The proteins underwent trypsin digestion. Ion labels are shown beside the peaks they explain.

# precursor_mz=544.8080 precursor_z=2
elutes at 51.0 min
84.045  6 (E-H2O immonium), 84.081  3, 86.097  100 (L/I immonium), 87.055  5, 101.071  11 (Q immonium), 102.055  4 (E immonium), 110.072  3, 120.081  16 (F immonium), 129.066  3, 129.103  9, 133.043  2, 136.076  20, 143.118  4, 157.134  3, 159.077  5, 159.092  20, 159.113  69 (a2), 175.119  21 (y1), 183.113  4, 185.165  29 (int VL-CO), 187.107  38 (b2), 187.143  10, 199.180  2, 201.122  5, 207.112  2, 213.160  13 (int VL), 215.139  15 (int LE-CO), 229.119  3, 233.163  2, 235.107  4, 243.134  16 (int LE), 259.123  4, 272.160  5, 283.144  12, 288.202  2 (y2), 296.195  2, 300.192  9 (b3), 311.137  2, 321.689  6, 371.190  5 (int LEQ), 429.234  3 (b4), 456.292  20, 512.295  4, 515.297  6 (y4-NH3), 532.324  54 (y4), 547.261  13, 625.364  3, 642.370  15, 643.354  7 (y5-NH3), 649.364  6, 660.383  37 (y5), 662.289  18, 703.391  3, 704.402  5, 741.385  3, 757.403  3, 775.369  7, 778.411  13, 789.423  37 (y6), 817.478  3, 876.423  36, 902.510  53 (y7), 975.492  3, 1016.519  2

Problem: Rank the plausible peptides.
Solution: SVLEQPFLR
Reliability: 99%

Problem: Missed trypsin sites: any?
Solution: Zero.

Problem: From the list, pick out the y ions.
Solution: y1, y2, y4, y5, y6 and y7.

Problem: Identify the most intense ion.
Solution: The signal at m/z 86.097 is annotated L/I immonium: the immonium ion of leucine or isoleucine.